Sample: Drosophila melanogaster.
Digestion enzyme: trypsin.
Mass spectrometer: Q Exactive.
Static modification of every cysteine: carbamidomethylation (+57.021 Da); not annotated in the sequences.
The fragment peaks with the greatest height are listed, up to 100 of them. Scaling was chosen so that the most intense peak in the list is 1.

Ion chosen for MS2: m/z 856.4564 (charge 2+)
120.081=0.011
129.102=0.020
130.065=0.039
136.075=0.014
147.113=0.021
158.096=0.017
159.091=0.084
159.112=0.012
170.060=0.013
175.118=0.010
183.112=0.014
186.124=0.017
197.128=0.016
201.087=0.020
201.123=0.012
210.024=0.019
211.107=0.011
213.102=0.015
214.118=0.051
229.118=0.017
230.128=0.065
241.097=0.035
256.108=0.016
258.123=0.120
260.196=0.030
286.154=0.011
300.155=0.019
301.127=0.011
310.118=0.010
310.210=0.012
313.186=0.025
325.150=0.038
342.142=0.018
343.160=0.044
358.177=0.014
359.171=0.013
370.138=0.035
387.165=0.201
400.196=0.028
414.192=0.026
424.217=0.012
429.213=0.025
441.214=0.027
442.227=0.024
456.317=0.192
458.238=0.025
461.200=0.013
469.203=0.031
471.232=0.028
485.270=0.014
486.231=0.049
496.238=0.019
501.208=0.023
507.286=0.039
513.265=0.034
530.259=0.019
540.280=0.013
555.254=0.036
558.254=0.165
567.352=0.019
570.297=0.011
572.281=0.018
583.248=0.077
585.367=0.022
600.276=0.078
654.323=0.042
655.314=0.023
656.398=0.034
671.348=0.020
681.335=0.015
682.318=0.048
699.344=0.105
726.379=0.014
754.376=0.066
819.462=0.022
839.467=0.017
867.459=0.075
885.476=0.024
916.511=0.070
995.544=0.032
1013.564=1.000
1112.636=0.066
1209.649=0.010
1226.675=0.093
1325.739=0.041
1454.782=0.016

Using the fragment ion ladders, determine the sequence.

A neutral mass of 1710.898 Da follows from the precursor at m/z 856.4564 with charge 2+.

y ions read from the C-terminal end; the starting point is water plus a proton (19.018):
y1 147.113: +128.095 = K
y2 260.196: +113.083 = L/I
y4 456.317: +196.121 = tentatively P + V, order unknown
y6 656.398: +200.081 = tentatively A + E, order unknown
y7 819.462: +163.064 = Y
y8 916.511: +97.049 = P
y9 1013.564: +97.053 = P
y10 1112.636: +99.072 = V
y11 1226.675: +114.039 = N
y12 1325.739: +99.064 = V
y13 1454.782: +129.043 = E
From the end of the y ladder to the whole peptide (MH+): 257.12 = tentatively A + W, or E + K, order unknown

The b series goes from the N-terminus, and its starting value is a proton (1.007):
b2 258.123: +257.116 = tentatively A + W, or E + Q, order unknown
b3 387.165: +129.042 = E
b4 486.231: +99.066 = V
b5 600.276: +114.045 = N
b6 699.344: +99.068 = V

Reading, N- to C-terminus: {257.116}EVNVPPY{200.081}{196.121}LK (unresolved stretches are given as masses). I and L are not distinguished.

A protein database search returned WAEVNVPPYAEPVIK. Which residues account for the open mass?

257.116 Da is WA, whose residues add up to 257.116.
200.081 Da is AE, whose residues add up to 200.080.
196.121 Da is PV, whose residues add up to 196.121.
Total: 1710.898 Da calculated, 1710.898 Da from the precursor.

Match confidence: near certain
Marked peaks:
y1-H2O: 129.102
Imm-Y: 136.075
y1: 147.113
Imm-W: 159.091
int VN-CO: 186.124
int VP: 197.128
int AE: 201.087
int EV-CO: 201.123
int EV-H2O: 211.107
int VN: 214.118
int EV: 229.118
a2: 230.128
b2: 258.123
y2: 260.196
int AEV: 300.155
int PVI: 310.210
int VNV: 313.186
int EVN-H2O: 325.150
int EVN: 343.160
int PPY: 358.177
a3: 359.171
b3: 387.165
int PPYA: 429.213
int EVNV: 442.227
y4: 456.317
a4: 458.238
int PYAE: 461.200
b4: 486.231
y9++: 507.286
int PPYAE: 558.254
y5-H2O: 567.352
a5: 572.281
b5-NH3: 583.248
b5: 600.276
y6: 656.398
a6: 671.348
b6-H2O: 681.335
b6-NH3: 682.318
b6: 699.344
y7: 819.462
y8: 916.511
y9: 1013.564
y10: 1112.636
y11-NH3: 1209.649
y11: 1226.675
y12: 1325.739
y13: 1454.782